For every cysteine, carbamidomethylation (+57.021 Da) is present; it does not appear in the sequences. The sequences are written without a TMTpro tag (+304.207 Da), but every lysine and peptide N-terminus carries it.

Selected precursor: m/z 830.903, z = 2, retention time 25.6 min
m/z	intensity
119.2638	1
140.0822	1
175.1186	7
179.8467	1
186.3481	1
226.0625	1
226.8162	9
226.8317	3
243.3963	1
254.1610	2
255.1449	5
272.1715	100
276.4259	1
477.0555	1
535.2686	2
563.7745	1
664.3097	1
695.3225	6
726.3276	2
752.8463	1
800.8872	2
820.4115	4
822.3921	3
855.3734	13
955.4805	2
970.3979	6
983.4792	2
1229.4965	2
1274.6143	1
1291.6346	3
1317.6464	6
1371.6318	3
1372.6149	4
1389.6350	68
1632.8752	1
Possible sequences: {"DDERYPGHDPR": "99%"}
Modified residues: only the fixed ones; Calculated monoisotopic mass: 1659.7926 Da; Bonds covered: 7 of 10; Residues the ladder does not order: D1-D2, P6-H8
Labelled peaks: 272.1715 y2, 1389.6350 b9, 175.1186 y1, 695.3225 b9 2+, 255.1449 y2-NH3, 1372.6149 b9-NH3, 820.4115 b4, 822.3921 parent-NH3 2+, 1371.6318 b9-H2O, 535.2686 b2, 254.1610 y2-H2O, 955.4805 a5, 983.4792 b5, 1274.6143 b8, 664.3097 b3, 563.7745 y9 2+

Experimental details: The peptides result from digestion with trypsin. Instrument = Orbitrap Fusion Lumos.